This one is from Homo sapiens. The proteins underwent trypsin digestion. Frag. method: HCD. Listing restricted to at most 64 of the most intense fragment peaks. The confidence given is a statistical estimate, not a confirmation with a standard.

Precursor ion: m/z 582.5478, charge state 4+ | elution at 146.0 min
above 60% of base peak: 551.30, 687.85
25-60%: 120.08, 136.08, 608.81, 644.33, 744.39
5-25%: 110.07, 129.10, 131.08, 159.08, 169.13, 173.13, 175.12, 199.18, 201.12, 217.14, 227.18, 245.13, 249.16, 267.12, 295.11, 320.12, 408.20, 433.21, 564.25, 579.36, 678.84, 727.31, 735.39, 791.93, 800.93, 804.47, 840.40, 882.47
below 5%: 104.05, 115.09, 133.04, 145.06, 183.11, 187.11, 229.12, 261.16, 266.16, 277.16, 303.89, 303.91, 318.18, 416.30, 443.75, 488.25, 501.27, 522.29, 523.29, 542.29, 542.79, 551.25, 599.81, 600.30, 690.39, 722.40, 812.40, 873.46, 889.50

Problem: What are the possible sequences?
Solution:
- DGFLMYLLSADGSAFSLAHRR: 0.99

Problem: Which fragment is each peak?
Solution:
mz,ion
104.05,imm(M)
110.07,imm(H)
120.08,imm(F)
131.08,SA-CO internal
136.08,imm(Y)
145.06,a2
159.08,SA internal
173.13,LS-CO internal
175.12,y1
183.11,LS-H2O internal
199.18,LL-CO internal
201.12,LS internal
217.14,LM-CO internal
227.18,LL internal
245.13,LM internal
249.16,YL-CO internal
261.16,FL internal
267.12,MY-CO internal
277.16,YL internal
295.11,MY internal
318.18,GFL internal
320.12,b3
408.20,LMY internal
433.21,b4
443.75,y7 2+
522.29,y4-NH3
542.29,y10-H2O 2+
551.30,y10 2+
564.25,b5
599.81,y11-H2O 2+
600.30,y11-NH3 2+
608.81,y11 2+
644.33,y12 2+
678.84,y13-H2O 2+
687.85,y13 2+
722.40,y6-NH3
727.31,b6
735.39,y14-H2O 2+
744.39,y14 2+
791.93,y15-H2O 2+
800.93,y15 2+
812.40,a7
840.40,b7
873.46,y16-H2O 2+
882.47,y16 2+

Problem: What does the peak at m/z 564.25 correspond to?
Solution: mz=564.25; ion=b5; description=the first 5 residues (DGFLM), charge 1+

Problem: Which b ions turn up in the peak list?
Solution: b3, b4, b5, b6 and b7.

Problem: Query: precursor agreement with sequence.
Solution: Taking 582.5455 as the calculated m/z, the error equals +4.0 ppm.

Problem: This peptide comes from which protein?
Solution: 1-phosphatidylinositol 4,5-bisphosphate phosphodiesterase delta-1 (PLCD1, P51178), residues 273 to 293.